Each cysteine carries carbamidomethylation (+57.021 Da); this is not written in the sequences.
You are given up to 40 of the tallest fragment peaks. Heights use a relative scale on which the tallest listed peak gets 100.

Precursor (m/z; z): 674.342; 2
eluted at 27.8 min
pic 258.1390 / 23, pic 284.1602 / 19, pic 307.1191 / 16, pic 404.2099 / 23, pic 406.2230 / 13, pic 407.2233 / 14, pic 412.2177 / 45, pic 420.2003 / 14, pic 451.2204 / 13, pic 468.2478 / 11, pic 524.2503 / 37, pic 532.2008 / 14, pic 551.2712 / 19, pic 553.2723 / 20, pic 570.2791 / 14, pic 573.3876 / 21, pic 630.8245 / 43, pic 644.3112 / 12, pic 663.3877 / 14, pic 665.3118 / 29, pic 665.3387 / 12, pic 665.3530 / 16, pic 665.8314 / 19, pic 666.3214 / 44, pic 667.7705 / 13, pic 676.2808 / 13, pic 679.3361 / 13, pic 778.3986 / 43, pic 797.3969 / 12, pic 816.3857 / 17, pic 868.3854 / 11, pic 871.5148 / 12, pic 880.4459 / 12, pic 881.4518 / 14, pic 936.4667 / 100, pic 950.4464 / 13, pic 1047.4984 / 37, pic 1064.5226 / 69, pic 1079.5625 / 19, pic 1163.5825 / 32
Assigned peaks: 936.4667 y8, 1064.5226 y9, 412.2177 b4, 778.3986 y6, 630.8245 y11++, 524.2503 y9-NH3++, 1047.4984 y9-NH3, 1163.5825 y10, 665.3118 y5, 258.1390 y2-NH3, 404.2099 y3, 551.2712 y4, 665.8314 precursor-NH3++, 284.1602 b3, 665.3530 b7-H2O, 570.2791 b6, 451.2204 b5-H2O, 797.3969 b8, 665.3387 precursor-H2O++
Sequence: SPVQGTINFEQK - 99%
Formula: C59H94N16O20 | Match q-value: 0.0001 | Neutral mass: 1346.669 Da | Stretches of unproven order: G5-T6, E10-K12

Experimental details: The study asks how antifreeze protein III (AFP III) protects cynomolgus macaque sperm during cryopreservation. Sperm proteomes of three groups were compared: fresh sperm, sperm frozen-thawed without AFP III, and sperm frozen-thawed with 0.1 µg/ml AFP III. Conditions of this sample: organism: Macaca fascicularis; material: sperm. Proteins were cut into peptides with trypsin. Instrument of acquisition: timsTOF Pro.